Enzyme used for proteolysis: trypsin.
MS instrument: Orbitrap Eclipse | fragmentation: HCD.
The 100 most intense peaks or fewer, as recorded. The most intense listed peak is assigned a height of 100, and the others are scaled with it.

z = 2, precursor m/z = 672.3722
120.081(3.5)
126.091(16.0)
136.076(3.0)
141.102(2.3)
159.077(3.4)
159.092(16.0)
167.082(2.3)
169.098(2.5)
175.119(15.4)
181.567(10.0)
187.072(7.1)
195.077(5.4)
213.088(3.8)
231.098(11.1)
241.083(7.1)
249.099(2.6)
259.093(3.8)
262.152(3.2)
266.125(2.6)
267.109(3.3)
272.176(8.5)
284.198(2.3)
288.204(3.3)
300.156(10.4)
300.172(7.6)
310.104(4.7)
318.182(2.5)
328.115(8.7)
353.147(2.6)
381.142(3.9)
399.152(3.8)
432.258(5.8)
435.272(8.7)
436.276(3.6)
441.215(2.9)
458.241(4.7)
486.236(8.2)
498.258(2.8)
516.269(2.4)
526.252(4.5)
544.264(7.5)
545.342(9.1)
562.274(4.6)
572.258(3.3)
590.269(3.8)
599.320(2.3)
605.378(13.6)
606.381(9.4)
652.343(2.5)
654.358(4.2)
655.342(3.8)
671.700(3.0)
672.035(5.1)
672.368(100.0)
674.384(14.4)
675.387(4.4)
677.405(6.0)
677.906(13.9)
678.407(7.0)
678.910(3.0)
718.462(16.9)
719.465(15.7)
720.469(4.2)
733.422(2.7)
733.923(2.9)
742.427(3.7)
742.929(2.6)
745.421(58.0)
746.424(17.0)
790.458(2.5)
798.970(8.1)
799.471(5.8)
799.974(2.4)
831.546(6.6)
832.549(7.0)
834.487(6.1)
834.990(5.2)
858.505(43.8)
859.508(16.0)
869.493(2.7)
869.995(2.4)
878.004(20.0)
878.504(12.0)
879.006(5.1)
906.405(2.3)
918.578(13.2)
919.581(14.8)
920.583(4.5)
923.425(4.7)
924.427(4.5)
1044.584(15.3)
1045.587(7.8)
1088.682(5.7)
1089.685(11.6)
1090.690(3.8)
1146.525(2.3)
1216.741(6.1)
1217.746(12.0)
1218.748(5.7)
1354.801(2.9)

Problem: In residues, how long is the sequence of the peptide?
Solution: Number of residues: 11.

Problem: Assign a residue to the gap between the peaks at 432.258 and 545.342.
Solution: gap=113.084; residue=leucine or isoleucine (L/I); residue mass=113.084

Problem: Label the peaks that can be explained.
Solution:
  175.119 y(1) +R
  262.152 y(2) +S
  432.258 y(3) +K[Acetyl]
  545.342 y(4) +I
  674.384 y(5) +E
  745.421 y(6) +A
  858.505 y(7) +I
  1044.584 y(8) +W
  187.072 b(2) +GE
  300.156 b(3) +L
  486.236 b(4) +W
  599.320 b(5) +I
  652.343 b(6)-H2O
  159.077 a(2)
  458.241 a(4)
  672.368 prec^2+
  126.091 imm K(ac)-NH3
  159.092 imm W
  675.387 y(5) iso1
  746.424 y(6) iso1
  859.508 y(7) iso1
  1045.587 y(8) iso1

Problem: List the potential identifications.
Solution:
1) GELWIAEIK[Acetyl]SR 99%

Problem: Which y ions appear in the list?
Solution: y1, y2, y3, y4, y5, y6, y7 and y8.

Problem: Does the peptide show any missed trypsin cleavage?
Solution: No, none.